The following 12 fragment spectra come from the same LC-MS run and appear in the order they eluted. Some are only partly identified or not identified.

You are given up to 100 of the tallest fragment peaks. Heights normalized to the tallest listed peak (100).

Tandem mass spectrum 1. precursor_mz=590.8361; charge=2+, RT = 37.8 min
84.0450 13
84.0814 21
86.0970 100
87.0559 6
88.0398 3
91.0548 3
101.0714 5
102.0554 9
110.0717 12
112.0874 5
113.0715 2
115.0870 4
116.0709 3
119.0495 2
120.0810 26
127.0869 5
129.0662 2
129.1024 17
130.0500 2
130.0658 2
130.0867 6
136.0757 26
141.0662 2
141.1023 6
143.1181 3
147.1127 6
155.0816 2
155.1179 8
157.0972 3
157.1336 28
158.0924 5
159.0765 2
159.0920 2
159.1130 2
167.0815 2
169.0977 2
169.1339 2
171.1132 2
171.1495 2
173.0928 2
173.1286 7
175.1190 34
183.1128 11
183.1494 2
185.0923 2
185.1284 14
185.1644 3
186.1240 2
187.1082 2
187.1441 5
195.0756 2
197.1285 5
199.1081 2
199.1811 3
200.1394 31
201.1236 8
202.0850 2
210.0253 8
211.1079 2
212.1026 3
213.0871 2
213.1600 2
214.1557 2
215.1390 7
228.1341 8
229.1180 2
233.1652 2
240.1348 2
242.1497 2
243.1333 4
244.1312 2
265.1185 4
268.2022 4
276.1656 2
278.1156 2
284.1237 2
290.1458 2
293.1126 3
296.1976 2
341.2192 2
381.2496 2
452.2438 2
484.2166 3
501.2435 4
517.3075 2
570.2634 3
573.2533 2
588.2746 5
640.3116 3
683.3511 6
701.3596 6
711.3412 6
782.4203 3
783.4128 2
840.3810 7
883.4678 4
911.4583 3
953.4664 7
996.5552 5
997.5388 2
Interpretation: unidentified

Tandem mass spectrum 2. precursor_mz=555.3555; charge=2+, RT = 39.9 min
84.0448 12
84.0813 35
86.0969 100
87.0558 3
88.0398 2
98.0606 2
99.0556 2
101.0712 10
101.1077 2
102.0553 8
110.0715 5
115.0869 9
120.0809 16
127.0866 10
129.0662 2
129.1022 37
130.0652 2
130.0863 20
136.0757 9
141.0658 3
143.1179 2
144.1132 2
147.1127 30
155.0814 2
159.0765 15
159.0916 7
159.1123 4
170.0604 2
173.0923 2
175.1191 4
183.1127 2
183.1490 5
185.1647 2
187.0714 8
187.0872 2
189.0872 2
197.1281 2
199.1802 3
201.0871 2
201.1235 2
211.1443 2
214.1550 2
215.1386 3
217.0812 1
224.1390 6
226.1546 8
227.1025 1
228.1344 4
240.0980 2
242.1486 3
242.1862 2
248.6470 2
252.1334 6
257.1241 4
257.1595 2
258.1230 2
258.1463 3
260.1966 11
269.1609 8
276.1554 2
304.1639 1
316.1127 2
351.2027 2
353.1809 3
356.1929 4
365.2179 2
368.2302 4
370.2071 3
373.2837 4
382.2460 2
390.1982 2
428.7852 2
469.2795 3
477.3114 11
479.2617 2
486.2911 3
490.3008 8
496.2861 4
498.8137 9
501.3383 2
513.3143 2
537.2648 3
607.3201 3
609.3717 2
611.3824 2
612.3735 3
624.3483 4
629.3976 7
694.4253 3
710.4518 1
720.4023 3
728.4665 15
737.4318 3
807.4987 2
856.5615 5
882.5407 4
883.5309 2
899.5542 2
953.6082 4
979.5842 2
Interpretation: unidentified

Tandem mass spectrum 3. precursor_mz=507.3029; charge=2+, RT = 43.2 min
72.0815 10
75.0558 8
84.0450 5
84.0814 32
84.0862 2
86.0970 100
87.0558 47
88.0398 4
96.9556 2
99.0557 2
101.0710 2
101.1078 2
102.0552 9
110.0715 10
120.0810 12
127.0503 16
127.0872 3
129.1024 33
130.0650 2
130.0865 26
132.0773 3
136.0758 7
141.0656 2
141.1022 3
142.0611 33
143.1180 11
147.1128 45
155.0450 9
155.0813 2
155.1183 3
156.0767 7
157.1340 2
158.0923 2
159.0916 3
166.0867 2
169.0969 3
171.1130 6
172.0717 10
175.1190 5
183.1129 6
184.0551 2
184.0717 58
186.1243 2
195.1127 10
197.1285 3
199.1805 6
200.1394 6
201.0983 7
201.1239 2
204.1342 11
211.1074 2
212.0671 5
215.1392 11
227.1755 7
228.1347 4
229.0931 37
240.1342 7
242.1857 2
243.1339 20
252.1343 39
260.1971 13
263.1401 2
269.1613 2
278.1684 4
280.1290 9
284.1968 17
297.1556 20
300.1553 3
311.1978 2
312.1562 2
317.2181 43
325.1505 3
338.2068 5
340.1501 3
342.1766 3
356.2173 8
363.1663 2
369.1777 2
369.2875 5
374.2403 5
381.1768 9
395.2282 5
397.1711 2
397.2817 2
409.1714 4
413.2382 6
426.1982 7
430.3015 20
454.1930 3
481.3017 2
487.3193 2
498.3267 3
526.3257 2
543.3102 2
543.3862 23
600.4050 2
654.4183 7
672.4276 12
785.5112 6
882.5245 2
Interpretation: [Carbamidomethyl]-GNLELLGLK, likely
What each peak is: [(84.0450, "Imm-E-H2O"), (84.0814, "Imm-K-NH3"), (86.0970, "Imm-L/I"), (87.0558, "a(1)"), (101.1078, "Imm-K"), (102.0552, "Imm-E"), (129.1024, "y(1)-H2O"), (130.0865, "y(1)-NH3"), (147.1128, "y(1)"), (201.0983, "a(2)"), (212.0671, "b(2)-NH3"), (229.0931, "b(2)"), (242.1857, "y(2)-H2O"), (260.1971, "y(2)"), (284.1968, "internal LLG"), (317.2181, "y(3)"), (325.1505, "b(3)-NH3"), (338.2068, "internal LEL-H2O"), (342.1766, "b(3)"), (356.2173, "internal LEL"), (397.2817, "internal LLGL"), (413.2382, "internal ELLG"), (430.3015, "y(4)"), (454.1930, "b(4)-NH3"), (543.3862, "y(5)"), (654.4183, "y(6)-H2O"), (672.4276, "y(6)"), (785.5112, "y(7)"), (882.5245, "y(8)-NH3")]

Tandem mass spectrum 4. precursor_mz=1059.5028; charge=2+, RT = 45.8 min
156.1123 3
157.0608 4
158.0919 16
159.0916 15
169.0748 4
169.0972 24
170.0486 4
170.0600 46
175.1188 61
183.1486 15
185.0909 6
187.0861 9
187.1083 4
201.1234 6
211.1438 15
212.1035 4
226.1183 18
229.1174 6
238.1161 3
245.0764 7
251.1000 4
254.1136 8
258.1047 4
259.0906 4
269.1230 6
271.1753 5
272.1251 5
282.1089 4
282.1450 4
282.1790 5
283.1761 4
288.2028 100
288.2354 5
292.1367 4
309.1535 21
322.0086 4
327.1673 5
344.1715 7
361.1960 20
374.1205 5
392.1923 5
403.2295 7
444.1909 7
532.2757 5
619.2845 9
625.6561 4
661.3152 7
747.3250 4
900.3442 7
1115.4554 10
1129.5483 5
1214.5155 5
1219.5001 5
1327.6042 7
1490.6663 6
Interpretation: IPAGTTSYLVNQD[Dehydrated]DEEDLR, unlikely; or LPAGTTSYLVNQD[Dehydrated]DEEDLR, unlikely; or IPAGTTSYLVNQDD[Dehydrated]EEDLR, unlikely
What each peak is (first sequence): [(158.0919, "y(1)-NH3"), (169.0972, "internal PA"), (175.1188, "y(1)"), (183.1486, "a(2)"), (201.1234, "internal DL-CO"), (211.1438, "b(2)"), (226.1183, "internal PAG"), (229.1174, "internal DL"), (245.0764, "internal DE"), (251.1000, "internal SY"), (259.0906, "internal EE"), (271.1753, "y(2)-NH3"), (282.1790, "b(3)"), (288.2028, "y(2)"), (327.1673, "internal PAGT"), (374.1205, "internal DEE"), (403.2295, "y(3)"), (532.2757, "y(4)"), (661.3152, "y(5)"), (1115.4554, "y(9)"), (1214.5155, "y(10)"), (1327.6042, "y(11)"), (1490.6663, "y(12)")]

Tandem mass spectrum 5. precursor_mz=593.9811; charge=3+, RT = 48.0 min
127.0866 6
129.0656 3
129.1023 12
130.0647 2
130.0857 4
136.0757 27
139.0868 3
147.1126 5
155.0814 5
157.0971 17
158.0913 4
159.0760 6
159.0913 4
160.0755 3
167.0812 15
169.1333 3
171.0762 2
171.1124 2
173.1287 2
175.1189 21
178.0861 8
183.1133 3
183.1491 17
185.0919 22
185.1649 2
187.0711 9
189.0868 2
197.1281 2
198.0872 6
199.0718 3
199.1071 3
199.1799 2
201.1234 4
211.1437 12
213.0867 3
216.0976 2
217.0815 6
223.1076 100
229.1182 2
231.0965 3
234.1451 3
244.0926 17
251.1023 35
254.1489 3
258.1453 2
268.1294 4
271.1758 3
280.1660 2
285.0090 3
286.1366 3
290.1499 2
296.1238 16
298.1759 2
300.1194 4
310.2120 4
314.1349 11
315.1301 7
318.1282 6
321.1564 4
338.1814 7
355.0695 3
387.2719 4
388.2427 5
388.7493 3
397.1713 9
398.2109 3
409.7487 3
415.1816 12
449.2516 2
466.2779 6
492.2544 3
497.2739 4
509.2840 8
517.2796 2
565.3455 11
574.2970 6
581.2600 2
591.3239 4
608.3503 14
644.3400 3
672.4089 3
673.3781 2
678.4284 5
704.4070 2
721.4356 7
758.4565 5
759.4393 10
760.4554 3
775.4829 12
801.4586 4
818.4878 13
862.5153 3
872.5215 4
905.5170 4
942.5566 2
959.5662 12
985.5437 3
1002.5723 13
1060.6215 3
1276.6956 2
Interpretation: not identified

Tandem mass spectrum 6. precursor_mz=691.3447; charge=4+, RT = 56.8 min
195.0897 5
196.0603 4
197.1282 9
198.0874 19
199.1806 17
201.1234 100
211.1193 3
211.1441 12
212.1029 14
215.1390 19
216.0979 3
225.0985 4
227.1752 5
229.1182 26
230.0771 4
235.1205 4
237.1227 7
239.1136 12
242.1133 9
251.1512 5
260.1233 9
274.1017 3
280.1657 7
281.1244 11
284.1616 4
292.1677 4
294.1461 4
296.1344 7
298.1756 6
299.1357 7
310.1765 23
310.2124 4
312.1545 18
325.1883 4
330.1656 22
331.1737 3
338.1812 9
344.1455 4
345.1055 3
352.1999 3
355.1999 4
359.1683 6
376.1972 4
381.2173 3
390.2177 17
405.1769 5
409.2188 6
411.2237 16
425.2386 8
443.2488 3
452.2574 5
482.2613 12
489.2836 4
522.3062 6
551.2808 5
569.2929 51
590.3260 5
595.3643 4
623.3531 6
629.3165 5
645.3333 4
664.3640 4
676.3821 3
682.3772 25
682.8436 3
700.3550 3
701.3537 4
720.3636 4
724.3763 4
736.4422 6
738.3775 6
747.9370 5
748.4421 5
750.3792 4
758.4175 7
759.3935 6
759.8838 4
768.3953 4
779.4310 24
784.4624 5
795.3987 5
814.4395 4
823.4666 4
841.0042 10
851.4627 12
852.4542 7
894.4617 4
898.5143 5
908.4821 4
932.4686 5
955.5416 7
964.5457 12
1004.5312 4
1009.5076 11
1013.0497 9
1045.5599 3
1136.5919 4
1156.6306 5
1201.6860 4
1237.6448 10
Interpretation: unidentified

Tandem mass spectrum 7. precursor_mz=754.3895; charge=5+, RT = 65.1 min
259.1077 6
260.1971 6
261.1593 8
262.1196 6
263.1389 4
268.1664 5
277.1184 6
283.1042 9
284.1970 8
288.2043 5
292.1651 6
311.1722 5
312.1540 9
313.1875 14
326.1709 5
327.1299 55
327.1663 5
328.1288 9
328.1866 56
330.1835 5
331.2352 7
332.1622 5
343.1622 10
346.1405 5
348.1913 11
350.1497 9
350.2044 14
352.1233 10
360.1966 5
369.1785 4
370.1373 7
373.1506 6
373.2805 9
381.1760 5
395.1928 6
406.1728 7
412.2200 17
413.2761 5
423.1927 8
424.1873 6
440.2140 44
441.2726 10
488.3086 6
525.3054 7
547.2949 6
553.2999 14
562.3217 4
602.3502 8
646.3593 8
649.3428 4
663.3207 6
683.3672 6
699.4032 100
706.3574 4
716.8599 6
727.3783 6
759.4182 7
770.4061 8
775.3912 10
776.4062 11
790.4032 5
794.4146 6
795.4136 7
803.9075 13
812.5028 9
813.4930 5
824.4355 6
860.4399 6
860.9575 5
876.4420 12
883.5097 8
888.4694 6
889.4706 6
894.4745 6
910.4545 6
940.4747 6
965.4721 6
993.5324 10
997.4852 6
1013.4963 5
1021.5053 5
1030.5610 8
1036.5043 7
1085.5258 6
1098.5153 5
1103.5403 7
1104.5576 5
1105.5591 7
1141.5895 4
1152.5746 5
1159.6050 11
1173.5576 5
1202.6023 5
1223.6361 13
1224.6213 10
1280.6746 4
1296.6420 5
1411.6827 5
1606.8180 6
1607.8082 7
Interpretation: SFLPSKYAVEMSSAVYK[Carbamidomethyl]YWVFTDQALPNDLIK, unlikely; or SFLPSKYAVEM[Carbamidomethyl]SSAVYKYWVFTDQALPNDLIK, unlikely
Localization is not certain.
What each peak is (first sequence): [(260.1971, "y(2)"), (313.1875, "internal PSK"), (327.1299, "internal PND"), (330.1835, "b(3)-H2O"), (343.1622, "internal NDL"), (348.1913, "b(3)"), (350.2044, "y(6)++"), (373.2805, "y(3)"), (412.2200, "b(7)++"), (440.2140, "internal LPND"), (488.3086, "y(4)"), (553.2999, "internal PNDLI"), (602.3502, "y(5)"), (646.3593, "internal PSKYAV"), (699.4032, "y(6)"), (790.4032, "b(15)-H2O++"), (894.4745, "b(8)"), (993.5324, "b(9)"), (1104.5576, "b(10)-H2O"), (1105.5591, "b(10)-NH3")]

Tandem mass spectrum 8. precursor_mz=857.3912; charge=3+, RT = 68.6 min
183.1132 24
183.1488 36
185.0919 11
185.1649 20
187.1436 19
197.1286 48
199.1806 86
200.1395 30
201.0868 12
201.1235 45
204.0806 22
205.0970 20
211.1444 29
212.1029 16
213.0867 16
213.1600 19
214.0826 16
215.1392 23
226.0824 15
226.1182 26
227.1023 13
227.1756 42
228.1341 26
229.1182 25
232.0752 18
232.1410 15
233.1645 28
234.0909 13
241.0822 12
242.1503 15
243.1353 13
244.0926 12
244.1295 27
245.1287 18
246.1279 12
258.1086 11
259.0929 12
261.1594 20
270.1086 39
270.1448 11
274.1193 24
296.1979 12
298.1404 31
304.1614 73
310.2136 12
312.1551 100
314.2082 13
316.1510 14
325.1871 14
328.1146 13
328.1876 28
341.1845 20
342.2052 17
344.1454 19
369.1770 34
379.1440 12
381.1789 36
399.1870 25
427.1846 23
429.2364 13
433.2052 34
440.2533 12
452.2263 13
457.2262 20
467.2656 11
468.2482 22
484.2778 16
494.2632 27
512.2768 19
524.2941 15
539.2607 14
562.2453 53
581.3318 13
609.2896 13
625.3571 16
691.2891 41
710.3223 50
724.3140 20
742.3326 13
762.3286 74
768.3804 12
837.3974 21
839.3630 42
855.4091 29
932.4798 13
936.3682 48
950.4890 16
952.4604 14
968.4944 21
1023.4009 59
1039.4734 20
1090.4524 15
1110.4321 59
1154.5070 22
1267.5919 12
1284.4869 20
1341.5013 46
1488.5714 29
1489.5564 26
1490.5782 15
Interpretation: SGVFGSYDYN[Deamidated]PLLDSLEGNSGYGR at M+2, likely; or SGVFGSYDYNPLLDSLEGNSGYGR at M+3, unlikely
Deamidation and a 13C precursor both add about 1 Da.
What each peak is (first sequence): [(226.1182, "b(3)-H2O"), (232.1410, "y(2)"), (244.1295, "b(3)"), (452.2263, "y(4)"), (539.2607, "y(5)"), (710.3223, "y(7)"), (839.3630, "y(8)"), (1039.4734, "y(10)"), (1154.5070, "y(11)"), (1267.5919, "y(12)")]

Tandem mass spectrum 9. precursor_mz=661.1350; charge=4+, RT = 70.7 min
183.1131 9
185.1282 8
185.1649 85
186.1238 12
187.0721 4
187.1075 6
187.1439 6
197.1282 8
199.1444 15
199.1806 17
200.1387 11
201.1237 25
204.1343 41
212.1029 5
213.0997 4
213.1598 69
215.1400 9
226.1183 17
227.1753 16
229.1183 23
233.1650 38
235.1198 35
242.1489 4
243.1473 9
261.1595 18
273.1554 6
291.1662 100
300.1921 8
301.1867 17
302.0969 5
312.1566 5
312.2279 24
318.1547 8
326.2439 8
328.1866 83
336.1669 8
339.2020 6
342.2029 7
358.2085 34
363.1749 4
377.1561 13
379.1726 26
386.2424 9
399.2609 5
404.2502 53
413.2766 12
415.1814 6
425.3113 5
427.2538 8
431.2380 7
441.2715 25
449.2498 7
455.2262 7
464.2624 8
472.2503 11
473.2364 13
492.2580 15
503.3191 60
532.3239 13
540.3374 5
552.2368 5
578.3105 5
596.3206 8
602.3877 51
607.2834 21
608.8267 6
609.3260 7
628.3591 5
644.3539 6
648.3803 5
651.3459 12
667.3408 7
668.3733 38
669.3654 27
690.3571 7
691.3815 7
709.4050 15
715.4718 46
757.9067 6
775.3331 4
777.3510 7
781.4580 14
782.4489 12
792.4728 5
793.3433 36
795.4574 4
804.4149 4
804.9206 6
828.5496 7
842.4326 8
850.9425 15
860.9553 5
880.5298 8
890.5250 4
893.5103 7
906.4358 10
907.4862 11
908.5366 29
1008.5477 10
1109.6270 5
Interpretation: AKPHTIFLPQH[Oxidation]IDADLILVVLSGK, unlikely; or AKPHTIFLP[Oxidation]QHIDADLILVVLSGK, unlikely
Localization is not certain.
What each peak is (first sequence): [(183.1131, "b(2)-NH3"), (186.1238, "y(2)-H2O"), (187.1075, "y(2)-NH3"), (200.1387, "b(2)"), (204.1343, "y(2)"), (273.1554, "y(3)-H2O"), (291.1662, "y(3)"), (300.1921, "internal VLS"), (302.0969, "internal DAD"), (312.2279, "internal LVV"), (318.1547, "internal PHT-H2O"), (326.2439, "internal ILV"), (336.1669, "internal PHT"), (339.2020, "internal LPQ"), (342.2029, "internal DLI"), (379.1726, "internal PQH[Oxidation]"), (386.2424, "y(4)-H2O"), (399.2609, "internal VVLS"), (404.2502, "y(4)"), (415.1814, "internal IDAD"), (425.3113, "internal ILVV"), (449.2498, "internal PHTI"), (464.2624, "internal KPHT"), (492.2580, "internal LPQH[Oxidation]"), (503.3191, "y(5)"), (596.3206, "internal PHTIF"), (602.3877, "y(6)"), (607.2834, "internal PQH[Oxidation]ID"), (648.3803, "b(6)"), (709.4050, "internal PHTIFL"), (715.4718, "y(7)"), (757.9067, "b(13)++"), (782.4489, "y(21)+++"), (795.4574, "b(7)"), (828.5496, "y(8)"), (842.4326, "b(15)-NH3++"), (850.9425, "b(15)++"), (890.5250, "b(8)-H2O"), (907.4862, "b(16)++"), (908.5366, "b(8)")]

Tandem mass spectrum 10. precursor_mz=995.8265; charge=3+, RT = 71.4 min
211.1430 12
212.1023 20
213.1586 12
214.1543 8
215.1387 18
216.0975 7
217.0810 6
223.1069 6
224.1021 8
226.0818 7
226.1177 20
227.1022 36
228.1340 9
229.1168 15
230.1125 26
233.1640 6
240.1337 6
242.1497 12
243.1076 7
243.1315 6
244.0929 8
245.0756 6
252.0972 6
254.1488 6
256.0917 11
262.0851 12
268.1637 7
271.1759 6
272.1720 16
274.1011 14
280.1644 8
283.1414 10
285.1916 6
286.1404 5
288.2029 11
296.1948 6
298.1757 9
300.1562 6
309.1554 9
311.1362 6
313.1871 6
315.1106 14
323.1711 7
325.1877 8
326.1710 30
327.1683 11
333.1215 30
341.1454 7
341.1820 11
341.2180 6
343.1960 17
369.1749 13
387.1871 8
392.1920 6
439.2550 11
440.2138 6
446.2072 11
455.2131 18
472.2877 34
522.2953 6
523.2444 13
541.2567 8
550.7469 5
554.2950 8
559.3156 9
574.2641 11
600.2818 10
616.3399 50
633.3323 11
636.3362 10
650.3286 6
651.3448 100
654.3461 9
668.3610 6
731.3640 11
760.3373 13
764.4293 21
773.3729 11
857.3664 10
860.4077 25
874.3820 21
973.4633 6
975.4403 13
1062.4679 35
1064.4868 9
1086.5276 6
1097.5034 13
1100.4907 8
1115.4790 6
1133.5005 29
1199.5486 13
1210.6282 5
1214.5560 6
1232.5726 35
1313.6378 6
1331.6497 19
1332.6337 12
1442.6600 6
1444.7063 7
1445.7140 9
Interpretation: C[Propionamide]SALQWNPEVITQLVVASDEDGSPSLR, likely
What each peak is: [(228.1340, "y(4)-NH3++"), (256.0917, "internal ASD-H2O"), (262.0851, "b(2)"), (271.1759, "y(2)-NH3"), (274.1011, "internal ASD"), (280.1644, "y(5)++"), (288.2029, "y(2)"), (298.1757, "internal PSL"), (300.1562, "y(6)-NH3++"), (313.1871, "internal ALQ"), (315.1106, "b(3)-H2O"), (325.1877, "internal ITQ-H2O"), (326.1710, "internal PEV"), (333.1215, "b(3)"), (341.1454, "internal NPE"), (341.2180, "internal QLV"), (343.1960, "internal ITQ"), (439.2550, "internal PEVI"), (440.2138, "internal NPEV"), (446.2072, "b(4)"), (472.2877, "y(4)"), (559.3156, "y(5)"), (574.2641, "b(5)"), (616.3399, "y(6)"), (668.3610, "internal PEVITQ"), (731.3640, "y(7)"), (760.3373, "b(6)"), (857.3664, "b(7)-NH3"), (860.4077, "y(8)"), (874.3820, "b(7)"), (975.4403, "y(9)"), (1062.4679, "y(10)"), (1100.4907, "b(9)"), (1115.4790, "y(11)-H2O"), (1133.5005, "y(11)"), (1199.5486, "b(10)"), (1214.5560, "y(12)-H2O"), (1232.5726, "y(12)"), (1313.6378, "y(13)-H2O"), (1331.6497, "y(13)"), (1444.7063, "y(14)"), (1445.7140, "y(14) isotope")]

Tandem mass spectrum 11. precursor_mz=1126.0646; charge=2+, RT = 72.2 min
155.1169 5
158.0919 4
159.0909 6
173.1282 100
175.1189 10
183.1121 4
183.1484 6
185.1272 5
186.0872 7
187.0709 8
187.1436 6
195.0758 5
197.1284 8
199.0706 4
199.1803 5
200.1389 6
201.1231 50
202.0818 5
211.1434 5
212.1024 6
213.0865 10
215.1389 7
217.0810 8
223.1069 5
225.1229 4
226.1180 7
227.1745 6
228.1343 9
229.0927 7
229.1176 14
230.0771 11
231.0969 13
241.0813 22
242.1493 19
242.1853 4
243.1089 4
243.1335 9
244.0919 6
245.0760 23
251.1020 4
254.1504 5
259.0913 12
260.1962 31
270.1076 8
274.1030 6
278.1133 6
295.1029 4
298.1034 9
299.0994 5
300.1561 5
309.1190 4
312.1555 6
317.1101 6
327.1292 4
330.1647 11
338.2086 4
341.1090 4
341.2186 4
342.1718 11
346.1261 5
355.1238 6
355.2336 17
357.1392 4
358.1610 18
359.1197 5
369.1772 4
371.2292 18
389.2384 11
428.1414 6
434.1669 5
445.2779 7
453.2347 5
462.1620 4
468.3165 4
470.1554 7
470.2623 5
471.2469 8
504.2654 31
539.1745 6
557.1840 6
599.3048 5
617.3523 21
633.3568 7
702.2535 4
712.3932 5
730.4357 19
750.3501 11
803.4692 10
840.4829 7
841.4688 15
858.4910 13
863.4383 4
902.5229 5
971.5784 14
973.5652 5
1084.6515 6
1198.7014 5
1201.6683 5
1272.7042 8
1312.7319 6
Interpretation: SIEEGGDSYNNLIQLIDELK at M+1, confident
Modifications: none
Chemical formula: C97H156N24O37
Residues the ladder does not order: S1-I2, E4-N10, L19-K20
What each peak is: [(173.1282, "a(2)"), (183.1121, "b(2)-H2O"), (201.1231, "b(2)"), (230.0771, "internal GGD"), (242.1853, "y(2)-H2O"), (244.0919, "internal EGG"), (260.1962, "y(2)"), (312.1555, "b(3)-H2O"), (317.1101, "internal GGDS"), (330.1647, "b(3)"), (341.2186, "internal NLI"), (355.2336, "internal LIQ"), (358.1610, "internal IDE"), (359.1197, "internal EGGD"), (371.2292, "y(3)-H2O"), (389.2384, "y(3)"), (468.3165, "internal LIQL"), (470.2623, "internal QLID"), (471.2469, "internal LIDE"), (504.2654, "y(4)"), (617.3523, "y(5)"), (730.4357, "y(6)"), (840.4829, "y(7)-H2O"), (841.4688, "y(7)-NH3"), (858.4910, "y(7)"), (971.5784, "y(8)"), (1084.6515, "y(9)"), (1198.7014, "y(10)")]

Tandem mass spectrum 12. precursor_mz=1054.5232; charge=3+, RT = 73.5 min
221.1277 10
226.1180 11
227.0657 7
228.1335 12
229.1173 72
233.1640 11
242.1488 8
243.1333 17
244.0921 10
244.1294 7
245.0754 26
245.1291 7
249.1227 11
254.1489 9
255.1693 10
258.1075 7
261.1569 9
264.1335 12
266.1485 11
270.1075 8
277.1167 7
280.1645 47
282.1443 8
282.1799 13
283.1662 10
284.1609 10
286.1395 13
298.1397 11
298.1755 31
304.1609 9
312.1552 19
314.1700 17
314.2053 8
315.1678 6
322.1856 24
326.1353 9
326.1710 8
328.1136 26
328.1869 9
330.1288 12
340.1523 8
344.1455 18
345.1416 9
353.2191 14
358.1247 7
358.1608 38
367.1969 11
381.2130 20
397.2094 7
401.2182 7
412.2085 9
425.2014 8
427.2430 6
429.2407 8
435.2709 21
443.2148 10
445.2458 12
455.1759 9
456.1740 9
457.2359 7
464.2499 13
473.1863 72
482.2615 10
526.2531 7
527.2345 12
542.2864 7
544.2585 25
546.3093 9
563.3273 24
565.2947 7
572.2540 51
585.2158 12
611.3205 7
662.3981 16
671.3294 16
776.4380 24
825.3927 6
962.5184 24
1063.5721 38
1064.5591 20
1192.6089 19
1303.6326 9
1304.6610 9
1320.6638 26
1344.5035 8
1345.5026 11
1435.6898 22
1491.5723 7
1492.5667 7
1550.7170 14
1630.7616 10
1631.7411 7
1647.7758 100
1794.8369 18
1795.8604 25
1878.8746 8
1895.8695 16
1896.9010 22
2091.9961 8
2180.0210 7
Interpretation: DLEDVVITPSPVTFPDDQETWNVQLFR at M+1, confident
Modifications: none
Chemical formula: C143H214N34O47
Residues the ladder does not order: D1-L2, I7-S10, P11-V12, F26-R27
What each peak is: [(221.1277, "internal TF-CO"), (227.0657, "internal ED-H2O"), (228.1335, "internal VQ"), (229.1173, "b(2)"), (233.1640, "internal LF-CO"), (242.1488, "internal QL"), (243.1333, "internal LE"), (244.0921, "internal DQ"), (245.0754, "internal ED"), (245.1291, "internal FP"), (249.1227, "internal TF"), (258.1075, "internal QE"), (261.1569, "internal LF"), (264.1335, "internal PSP-H2O"), (266.1485, "internal SPV-H2O"), (280.1645, "internal PVT-H2O"), (282.1443, "internal PSP"), (284.1609, "internal SPV"), (286.1395, "internal TPS"), (298.1755, "internal PVT"), (314.1700, "internal DVV"), (314.2053, "internal VIT"), (322.1856, "y(2)"), (326.1353, "internal EDV-H2O"), (328.1136, "internal PDD"), (340.1523, "b(3)-H2O"), (344.1455, "internal EDV"), (358.1608, "b(3)"), (381.2130, "internal PSPV"), (435.2709, "y(3)"), (443.2148, "internal EDVV"), (445.2458, "internal PVTF"), (455.1759, "b(4)-H2O"), (456.1740, "internal PDDQ"), (473.1863, "b(4)"), (482.2615, "internal PSPVT"), (544.2585, "a(5)"), (563.3273, "y(4)"), (572.2540, "b(5)"), (585.2158, "internal PDDQE"), (662.3981, "y(5)"), (671.3294, "b(6)"), (776.4380, "y(6)"), (962.5184, "y(7)"), (1063.5721, "y(8)"), (1192.6089, "y(9)"), (1303.6326, "y(10)-NH3"), (1320.6638, "y(10)"), (1435.6898, "y(11)"), (1550.7170, "y(12)"), (1647.7758, "y(13)"), (1794.8369, "y(14)"), (1878.8746, "y(15)-NH3"), (1895.8695, "y(15)"), (2091.9961, "y(17)")]

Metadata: Digestion was done with trypsin. The technique used to fragment the peptides was HCD.